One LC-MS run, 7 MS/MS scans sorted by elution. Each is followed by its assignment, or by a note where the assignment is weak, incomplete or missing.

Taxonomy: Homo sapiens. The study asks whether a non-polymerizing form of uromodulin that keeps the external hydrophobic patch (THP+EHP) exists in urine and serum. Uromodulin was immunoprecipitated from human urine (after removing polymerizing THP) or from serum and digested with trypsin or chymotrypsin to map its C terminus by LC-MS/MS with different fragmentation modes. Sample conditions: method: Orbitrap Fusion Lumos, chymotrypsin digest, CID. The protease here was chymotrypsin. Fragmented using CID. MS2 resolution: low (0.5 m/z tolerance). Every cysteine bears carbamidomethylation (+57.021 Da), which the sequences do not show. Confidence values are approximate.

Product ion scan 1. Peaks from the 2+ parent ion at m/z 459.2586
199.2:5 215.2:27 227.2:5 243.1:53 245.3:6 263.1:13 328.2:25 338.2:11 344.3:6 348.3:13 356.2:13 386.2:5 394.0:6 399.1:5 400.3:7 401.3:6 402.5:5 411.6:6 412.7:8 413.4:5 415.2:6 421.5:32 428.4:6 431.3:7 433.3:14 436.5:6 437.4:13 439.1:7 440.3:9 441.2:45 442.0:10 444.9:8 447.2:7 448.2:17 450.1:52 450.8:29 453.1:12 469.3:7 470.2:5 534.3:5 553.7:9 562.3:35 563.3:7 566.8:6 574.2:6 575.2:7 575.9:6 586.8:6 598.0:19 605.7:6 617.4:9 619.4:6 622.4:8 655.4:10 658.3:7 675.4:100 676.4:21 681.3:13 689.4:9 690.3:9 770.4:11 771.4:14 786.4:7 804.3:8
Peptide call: LEINGKPF, 99%
Chemical formula: C43H68N10O12; Measured neutral mass: 916.503 Da; Peptide ends: one end was not made by the enzyme
What each peak is:
mz,ion
263.1,y2+
448.2,y4+
562.3,y5+
675.4,y6+
804.3,y7+
243.1,b2+
356.2,b3+
655.4,b6+
431.3,y4-NH3+
658.3,y6-NH3+
786.4,y7-H2O+
338.2,b3-H2O+
215.2,a2+
328.2,a3+
450.1,p-H2O++
563.3,y5+ isotope
676.4,y6+ isotope

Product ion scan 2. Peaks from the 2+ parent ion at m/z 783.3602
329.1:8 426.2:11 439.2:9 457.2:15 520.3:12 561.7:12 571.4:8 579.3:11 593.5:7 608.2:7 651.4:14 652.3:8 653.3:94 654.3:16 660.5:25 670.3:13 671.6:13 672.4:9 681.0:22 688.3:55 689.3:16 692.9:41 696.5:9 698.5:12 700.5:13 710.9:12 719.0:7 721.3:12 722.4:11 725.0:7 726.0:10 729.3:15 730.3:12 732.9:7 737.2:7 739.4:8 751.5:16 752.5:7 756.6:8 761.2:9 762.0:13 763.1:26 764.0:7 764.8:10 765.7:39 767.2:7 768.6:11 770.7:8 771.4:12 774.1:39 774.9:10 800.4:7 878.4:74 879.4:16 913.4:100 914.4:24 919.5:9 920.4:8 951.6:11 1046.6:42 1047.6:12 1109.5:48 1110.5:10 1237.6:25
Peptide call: YVPCPAPQPVQM[Oxidation]Y, 90%
Chemical formula: C71H104N16O20S2; Measured neutral mass: 1564.706 Da; Peptide ends: one end was not made by the enzyme
What each peak is:
mz,ion
329.1,y2+
457.2,y3+
653.3,y5+
878.4,y7+
1046.6,y9+
520.3,b4+
688.3,b6+
913.4,b8+
1109.5,b10+
1237.6,b11+
439.2,y3-H2O+
670.3,b6-H2O+
774.1,p-H2O++
654.3,y5+ isotope
689.3,b6+ isotope
879.4,y7+ isotope
914.4,b8+ isotope
1047.6,y9+ isotope
1110.5,b10+ isotope

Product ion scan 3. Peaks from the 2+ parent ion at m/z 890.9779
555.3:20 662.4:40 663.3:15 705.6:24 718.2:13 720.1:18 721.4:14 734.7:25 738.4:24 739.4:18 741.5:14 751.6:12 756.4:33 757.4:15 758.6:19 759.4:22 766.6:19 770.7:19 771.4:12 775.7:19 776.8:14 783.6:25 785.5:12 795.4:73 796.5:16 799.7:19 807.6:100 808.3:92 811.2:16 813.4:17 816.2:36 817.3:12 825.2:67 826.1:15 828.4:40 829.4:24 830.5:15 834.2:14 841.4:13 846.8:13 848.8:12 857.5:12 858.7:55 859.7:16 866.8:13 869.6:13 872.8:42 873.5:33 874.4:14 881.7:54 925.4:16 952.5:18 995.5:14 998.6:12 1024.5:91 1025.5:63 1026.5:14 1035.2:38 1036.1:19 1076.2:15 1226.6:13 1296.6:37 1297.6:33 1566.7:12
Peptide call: LTGVLGSQPVGGQAHM[Oxidation]VL selected as M+1, 99%
Chemical formula: C77H130N22O24S; Measured neutral mass: 1779.941 Da (M+1 peak)
What each peak is:
mz,ion
771.4,y7+
828.4,y8+
1024.5,y10+
1296.6,y13+
705.6,y14++
783.6,y16++
834.2,y17++
756.4,b8+
952.5,b10+
738.4,b8-H2O+
825.2,b17++ or y17-H2O++
881.7,p-H2O++
757.4,b8+ isotope
829.4,y8+ isotope
1025.5,y10+ isotope
1297.6,y13+ isotope

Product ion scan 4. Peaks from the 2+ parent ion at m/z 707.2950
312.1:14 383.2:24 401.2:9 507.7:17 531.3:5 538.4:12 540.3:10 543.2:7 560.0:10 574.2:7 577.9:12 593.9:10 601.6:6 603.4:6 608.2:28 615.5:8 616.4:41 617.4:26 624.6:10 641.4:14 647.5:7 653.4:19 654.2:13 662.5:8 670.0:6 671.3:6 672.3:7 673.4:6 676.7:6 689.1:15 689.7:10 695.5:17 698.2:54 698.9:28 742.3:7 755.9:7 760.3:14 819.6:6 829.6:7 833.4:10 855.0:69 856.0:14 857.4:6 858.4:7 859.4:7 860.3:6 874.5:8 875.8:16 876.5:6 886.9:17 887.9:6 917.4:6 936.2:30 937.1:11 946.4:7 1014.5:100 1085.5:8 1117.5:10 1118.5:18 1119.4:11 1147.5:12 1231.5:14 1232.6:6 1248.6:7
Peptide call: VTEEDWNSGETF, 90%
Chemical formula: C61H84N14O25; Measured neutral mass: 1412.575 Da; Peptide ends: one end was not made by the enzyme
What each peak is:
mz,ion
540.3,y5+
574.2,b5+
760.3,b6+
874.5,b7+
1147.5,b10+
1248.6,b11+
312.1,b3-H2O+
742.3,b6-H2O+
857.4,b7-NH3+
1231.5,b11-NH3+
698.2,p-H2O++
1232.6,b11-NH3+ isotope

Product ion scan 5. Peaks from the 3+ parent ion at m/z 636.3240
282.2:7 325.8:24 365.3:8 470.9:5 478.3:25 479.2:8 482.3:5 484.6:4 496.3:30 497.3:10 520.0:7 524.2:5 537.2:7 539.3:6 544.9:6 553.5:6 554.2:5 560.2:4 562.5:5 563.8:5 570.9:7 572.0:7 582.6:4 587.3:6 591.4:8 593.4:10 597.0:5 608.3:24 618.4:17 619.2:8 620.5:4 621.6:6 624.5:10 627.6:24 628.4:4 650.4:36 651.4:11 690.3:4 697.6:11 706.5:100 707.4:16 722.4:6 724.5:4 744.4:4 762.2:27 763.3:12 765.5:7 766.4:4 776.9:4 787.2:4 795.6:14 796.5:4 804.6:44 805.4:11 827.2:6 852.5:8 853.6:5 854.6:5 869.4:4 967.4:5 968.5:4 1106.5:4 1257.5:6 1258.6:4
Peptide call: ISVPVPEFADSDPANIVH, 99%
Chemical formula: C86H131N21O28; Measured neutral mass: 1905.950 Da; Peptide ends: one end was not made by the enzyme
What each peak is:
mz,ion
482.3,y4+
553.5,y5+
650.4,y6+
325.8,y6++
765.5,y7+
852.5,y8+
967.4,y9+
706.5,y13++
804.6,y15++
496.3,b5+
722.4,b7+
869.4,b8+
470.9,b9++
1257.5,b12+
697.6,y13-H2O++
795.6,y15-H2O++
282.2,b3-H2O+
478.3,b5-H2O+
593.4,b6+ or y11++
479.2,b5-H2O+ isotope
497.3,b5+ isotope
651.4,y6+ isotope
766.4,y7+ isotope
853.6,y8+ isotope
968.5,y9+ isotope
1258.6,b12+ isotope

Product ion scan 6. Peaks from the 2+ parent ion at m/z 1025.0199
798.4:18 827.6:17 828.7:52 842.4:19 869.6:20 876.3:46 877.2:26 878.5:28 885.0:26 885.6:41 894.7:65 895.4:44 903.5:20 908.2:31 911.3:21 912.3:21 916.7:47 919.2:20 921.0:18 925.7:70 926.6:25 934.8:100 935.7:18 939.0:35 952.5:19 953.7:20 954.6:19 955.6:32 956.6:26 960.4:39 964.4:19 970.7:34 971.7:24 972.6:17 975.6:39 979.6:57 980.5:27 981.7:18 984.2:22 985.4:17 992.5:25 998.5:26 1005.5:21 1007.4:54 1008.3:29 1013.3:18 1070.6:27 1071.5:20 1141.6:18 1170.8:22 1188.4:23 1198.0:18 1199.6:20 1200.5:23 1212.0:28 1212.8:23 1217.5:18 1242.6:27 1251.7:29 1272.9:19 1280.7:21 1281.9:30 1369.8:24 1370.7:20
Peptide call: VIKLN[Deamidated]ASDLDEGLNGDIVY, 90%
Chemical formula: C90H145N21O33; Measured neutral mass: 2048.025 Da
What each peak is:
mz,ion
979.6,y9+
919.2,y17++
975.6,y18++
842.4,b8+
955.6,b9+
1070.6,b10+
1199.6,b11+
1369.8,b13+
828.7,b16++
980.5,y9+ isotope
1071.5,b10+ isotope
1370.7,b13+ isotope

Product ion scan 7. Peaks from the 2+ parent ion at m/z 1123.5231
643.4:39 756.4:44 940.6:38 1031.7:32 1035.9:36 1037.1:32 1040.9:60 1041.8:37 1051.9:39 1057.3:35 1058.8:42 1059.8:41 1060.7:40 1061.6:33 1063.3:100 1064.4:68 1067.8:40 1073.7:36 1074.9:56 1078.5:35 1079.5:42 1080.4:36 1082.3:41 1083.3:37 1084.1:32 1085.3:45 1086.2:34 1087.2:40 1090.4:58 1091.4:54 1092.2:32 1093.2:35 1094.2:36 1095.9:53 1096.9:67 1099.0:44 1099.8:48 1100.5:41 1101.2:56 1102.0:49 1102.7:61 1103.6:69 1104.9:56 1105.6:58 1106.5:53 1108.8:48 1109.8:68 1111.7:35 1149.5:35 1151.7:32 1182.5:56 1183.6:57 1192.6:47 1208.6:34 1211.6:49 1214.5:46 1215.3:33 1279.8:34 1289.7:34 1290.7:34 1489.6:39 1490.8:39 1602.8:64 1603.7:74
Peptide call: NGIAIGDGYSDPESIIGGYAEF selected as M+1, 60%; alternatively anything else, 40%
Measured neutral mass: 2245.032 Da (M+1 peak)
What each peak is:
mz,ion
643.4,y6+
756.4,y7+
1085.3,y10+
1182.5,y11+
1063.3,b11+
1289.7,b13+
1489.6,b15+
1602.8,b16+
1064.4,b11+ isotope
1086.2,y10+ isotope
1490.8,b15+ isotope
1603.7,b16+ isotope